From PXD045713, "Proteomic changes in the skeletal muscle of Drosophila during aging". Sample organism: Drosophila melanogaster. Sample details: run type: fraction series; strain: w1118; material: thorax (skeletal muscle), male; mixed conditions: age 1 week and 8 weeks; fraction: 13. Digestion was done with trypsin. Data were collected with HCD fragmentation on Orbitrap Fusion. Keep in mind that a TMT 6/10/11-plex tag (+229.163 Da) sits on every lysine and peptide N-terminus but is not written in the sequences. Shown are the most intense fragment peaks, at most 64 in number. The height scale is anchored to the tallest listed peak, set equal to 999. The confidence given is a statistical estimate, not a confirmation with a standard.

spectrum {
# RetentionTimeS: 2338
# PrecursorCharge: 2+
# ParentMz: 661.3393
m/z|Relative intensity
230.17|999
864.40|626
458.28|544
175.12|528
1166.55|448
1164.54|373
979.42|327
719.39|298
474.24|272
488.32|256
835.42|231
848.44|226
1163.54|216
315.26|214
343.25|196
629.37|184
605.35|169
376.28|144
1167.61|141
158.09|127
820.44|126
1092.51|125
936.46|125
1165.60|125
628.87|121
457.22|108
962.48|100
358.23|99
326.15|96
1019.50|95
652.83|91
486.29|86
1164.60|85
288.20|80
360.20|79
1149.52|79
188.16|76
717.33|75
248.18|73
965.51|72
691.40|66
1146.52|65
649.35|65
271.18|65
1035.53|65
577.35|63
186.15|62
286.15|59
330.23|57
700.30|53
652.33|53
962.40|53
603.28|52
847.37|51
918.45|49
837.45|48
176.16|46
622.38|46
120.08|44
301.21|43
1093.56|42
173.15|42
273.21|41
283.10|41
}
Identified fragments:
| m/z | ion |
|---|---|
| 175.12 | y1 +R |
| 360.20 | y3 +GQ |
| 474.24 | y4 +N |
| 603.28 | y5 +E |
| 717.33 | y6 +N |
| 864.40 | y7 +F |
| 979.42 | y8 +D |
| 343.25 | b1 +I |
| 458.28 | b2 +D |
| 605.35 | b3 +F |
| 719.39 | b4 +N |
| 848.44 | b5 +E |
| 962.48 | b6 +N |
| 1019.50 | b7 +G |
| 158.09 | y1-NH3 |
| 286.15 | y2-NH3 |
| 457.22 | y4-NH3 |
| 700.30 | y6-NH3 |
| 847.37 | y7-NH3 |
| 962.40 | y8-NH3 |
| 315.26 | a1 |
| 577.35 | a3 |
| 691.40 | a4 |
| 820.44 | a5 |
| 652.33 | prec-H2O++ |
| 652.83 | prec-NH3++ |
| 120.08 | imm F |
| 230.17 | whole tag |
Call: IDFNENGQR (0.99)
Molecular formula: C53[13C]4H89N16[15N]O19
Calculated mass: 1320.6625 Da
Precursor mass error: +1.2 ppm
Backbone bonds with an ion: 8 of 8
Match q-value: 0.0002
Protein: Clumsy, isoform B (clumsy, Q0E8N6)
Order not fixed by the main ion series: none